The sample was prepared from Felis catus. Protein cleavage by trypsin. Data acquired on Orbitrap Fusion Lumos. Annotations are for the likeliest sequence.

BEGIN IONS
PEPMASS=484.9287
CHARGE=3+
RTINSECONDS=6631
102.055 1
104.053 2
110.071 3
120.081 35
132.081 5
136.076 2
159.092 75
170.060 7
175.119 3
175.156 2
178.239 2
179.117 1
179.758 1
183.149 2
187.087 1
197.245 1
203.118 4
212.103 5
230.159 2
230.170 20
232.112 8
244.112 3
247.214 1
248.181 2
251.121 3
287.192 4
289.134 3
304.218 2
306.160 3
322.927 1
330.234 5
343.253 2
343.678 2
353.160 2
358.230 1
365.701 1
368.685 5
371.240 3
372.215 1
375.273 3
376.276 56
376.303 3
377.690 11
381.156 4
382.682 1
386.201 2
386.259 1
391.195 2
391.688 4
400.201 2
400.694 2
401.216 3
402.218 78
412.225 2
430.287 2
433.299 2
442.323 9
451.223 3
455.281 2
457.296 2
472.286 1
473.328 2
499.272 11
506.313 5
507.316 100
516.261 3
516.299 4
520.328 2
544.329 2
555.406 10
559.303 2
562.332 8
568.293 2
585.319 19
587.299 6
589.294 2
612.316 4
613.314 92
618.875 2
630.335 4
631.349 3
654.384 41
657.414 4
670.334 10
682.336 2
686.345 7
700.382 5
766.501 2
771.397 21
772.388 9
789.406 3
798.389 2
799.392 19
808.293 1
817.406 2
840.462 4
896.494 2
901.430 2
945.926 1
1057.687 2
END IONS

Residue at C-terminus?
Lysine, i.e. K.

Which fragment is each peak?
y2 at 507.316 | b4 at 613.314 | b2 at 402.218 | imm. W at 159.092 | y1 at 376.276 | y3 at 654.384 | imm. F at 120.081 | a5 at 771.397 | tag ion at 230.170 | a4 at 585.319 | b5 at 799.392 | b3 at 499.272 | internal-PN at 212.103 | y4 at 840.462 | b1 at 287.192 | imm. M at 104.053 | y4-NH3 2+ at 412.225

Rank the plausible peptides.
[TMT6plex]-GDPNWFMK[TMT6plex] (99%)

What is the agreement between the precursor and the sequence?
The calculated m/z is 484.9285, so the error is +0.4 ppm.